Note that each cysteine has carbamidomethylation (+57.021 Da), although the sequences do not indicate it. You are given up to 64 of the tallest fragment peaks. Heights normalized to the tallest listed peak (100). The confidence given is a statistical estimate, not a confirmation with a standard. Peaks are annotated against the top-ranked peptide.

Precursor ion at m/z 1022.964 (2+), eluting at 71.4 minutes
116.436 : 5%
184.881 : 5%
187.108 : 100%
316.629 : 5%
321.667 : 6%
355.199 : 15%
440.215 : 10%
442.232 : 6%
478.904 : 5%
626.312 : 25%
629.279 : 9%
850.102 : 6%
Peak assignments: 187.108 = y2, 355.199 = y4, 440.215 = int(PSSPA), 442.232 = y5, 626.312 = y7, 629.279 = b6
Call: AADLEEAETSVDSTPSSPAPA (0.90)
Modified residues: none | Molecular formula: C84H133N21O38 | Bond coverage: 5 of 20 | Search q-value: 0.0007 | Protein: RRM domain-containing protein (AXG93_3102s1600, A0A176W9H5) | Termini: one end was not made by the enzyme | Residues whose order the peaks leave open: A1-E6, A7-T14, P15-S16, P18-A19, P20-A21

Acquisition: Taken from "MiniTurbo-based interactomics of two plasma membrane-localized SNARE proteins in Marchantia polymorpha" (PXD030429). The sample under study is from Marchantia polymorpha. The protease here was trypsin. Note that the data were acquired on Q Exactive with HCD fragmentation.